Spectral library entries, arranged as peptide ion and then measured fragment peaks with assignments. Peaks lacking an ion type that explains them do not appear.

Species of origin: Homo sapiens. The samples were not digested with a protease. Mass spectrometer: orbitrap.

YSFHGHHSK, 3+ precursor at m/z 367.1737
84.081 <61> "imm. K-NH3"
110.072 <28> "imm. H"
120.081 <23> "imm. F"
129.103 <38> "y1-H2O"
130.087 <7> "y1-NH3"
136.076 <100> "imm. Y"
147.113 <9> "y1"
223.108 <7> "a2"
234.146 <8> "y2"
285.137 <5> "internal-FH"
371.205 <6> "y3"
416.208 <4> "y7-H2O²⁺"
565.284 <13> "y5"
849.413 <6> "y7"
918.432 <13> "y8-H2O"
936.447 <26> "y8"
Match probability: 99%

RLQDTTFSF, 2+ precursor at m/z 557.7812
86.097 <17> "imm. L/I"
120.081 <100> "imm. F"
166.087 <65> "y1"
235.108 <16> "y2-H2O"
253.119 <52> "y2"
382.177 <3> "y3-H2O"
398.252 <5> "b3"
475.242 <2> "b8²⁺"
513.279 <19> "b4"
596.315 <4> "b5-H2O"
614.330 <11> "b5"
687.379 <9> "a6"
697.365 <43> "b6-H2O"
715.375 <50> "b6"
834.449 <52> "a7"
844.428 <2> "b7-H2O"
862.445 <49> "b7"
921.477 <19> "a8"
931.469 <14> "b8-H2O"
949.475 <25> "b8"
Match probability: 99%

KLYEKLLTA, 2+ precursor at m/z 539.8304
84.043 <10> "imm. E-H2O"
84.082 <100> "imm. K-NH3"
86.097 <76> "imm. L/I"
101.108 <10> "a1"
102.055 <15> "imm. E"
136.076 <18> "imm. Y"
191.103 <35> "y2"
242.186 <10> "b2"
516.282 <8> "b4-H2O"
534.296 <24> "b4"
662.385 <6> "b5"
757.460 <10> "b6-H2O"
775.473 <12> "b6"
837.476 <26> "y7"
860.565 <18> "a7"
888.562 <10> "b7"
971.592 <6> "b8-H2O"
Match probability: 99%

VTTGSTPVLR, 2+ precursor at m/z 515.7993
72.081 <50> "imm. V"
74.061 <25> "imm. T"
86.097 <24> "imm. L/I"
159.076 <6> "internal-TG"
173.129 <44> "a2"
175.120 <23> "y1"
183.113 <19> "b2-H2O"
185.093 <6> "internal-TT-H2O"
201.124 <36> "b2"
203.102 <6> "internal-TT"
284.159 <7> "b3-H2O"
466.259 <7> "y9²⁺"
484.325 <34> "y4"
585.370 <10> "y5"
672.406 <18> "y6"
729.426 <56> "y7"
812.453 <21> "y8-H2O"
830.473 <100> "y8"
931.518 <15> "y9"
Match probability: 99%

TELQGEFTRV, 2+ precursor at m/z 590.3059
84.045 <6> "imm. E-H2O"
86.097 <35> "imm. L/I"
101.072 <8> "imm. Q"
102.056 <5> "imm. E"
120.081 <12> "imm. F"
203.103 <41> "a2"
231.098 <72> "b2"
242.151 <10> "internal-LQ"
344.182 <8> "b3"
375.237 <6> "y3"
522.304 <17> "y4"
651.347 <6> "y5"
708.368 <100> "y6"
818.412 <17> "y7-H2O"
819.405 <13> "y7-NH3"
836.427 <60> "y7"
949.509 <61> "y8"
Match probability: 99%

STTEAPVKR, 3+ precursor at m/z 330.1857
70.066 <17> "imm. P"
72.081 <5> "imm. V"
74.061 <21> "imm. T"
84.045 <11> "imm. E-H2O"
102.056 <10> "imm. E"
161.092 <21> "a2"
171.077 <5> "b2-H2O"
175.121 <15> "y1"
185.093 <11> "internal-TT-H2O"
189.087 <10> "b2"
203.103 <27> "internal-TT"
213.087 <5> "internal-TE-H2O"
231.098 <35> "internal-TE"
303.214 <11> "y2"
402.283 <8> "y3"
499.335 <100> "y4"
570.374 <85> "y5"
681.408 <18> "y6-H2O"
699.414 <21> "y6"
800.464 <23> "y7"
Match probability: 99%